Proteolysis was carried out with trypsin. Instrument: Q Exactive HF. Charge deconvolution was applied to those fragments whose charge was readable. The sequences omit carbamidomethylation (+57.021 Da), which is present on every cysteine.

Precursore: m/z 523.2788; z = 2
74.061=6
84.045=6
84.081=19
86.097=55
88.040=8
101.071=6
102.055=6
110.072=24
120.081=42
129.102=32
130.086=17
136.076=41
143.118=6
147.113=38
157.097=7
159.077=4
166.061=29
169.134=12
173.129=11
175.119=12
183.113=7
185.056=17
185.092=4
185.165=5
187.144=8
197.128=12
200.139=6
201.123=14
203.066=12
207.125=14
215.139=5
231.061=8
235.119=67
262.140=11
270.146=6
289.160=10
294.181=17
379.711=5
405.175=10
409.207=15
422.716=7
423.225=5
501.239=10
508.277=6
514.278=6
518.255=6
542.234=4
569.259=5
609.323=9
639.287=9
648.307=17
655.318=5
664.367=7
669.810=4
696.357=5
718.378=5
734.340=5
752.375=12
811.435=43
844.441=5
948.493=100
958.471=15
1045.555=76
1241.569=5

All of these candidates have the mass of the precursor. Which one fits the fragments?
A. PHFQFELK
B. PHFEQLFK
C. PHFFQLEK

Candidate B. For the b and y ions, the match counts are 5 for A, 8 for B and 5 for C.

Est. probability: 0.99
Peak identities:
948.493: y7
235.119: b2
86.097: L/I immonium
811.435: y6
120.081: F immonium
147.113: y1
129.102: y1-H2O
110.072: H immonium
84.081: K-NH3 immonium
130.086: y1-NH3
294.181: y2
207.125: a2
752.375: b6
405.175: FEQ internal
639.287: b5
664.367: y5
101.071: Q immonium
102.055: E immonium
84.045: E-H2O immonium
542.234: HFEQ internal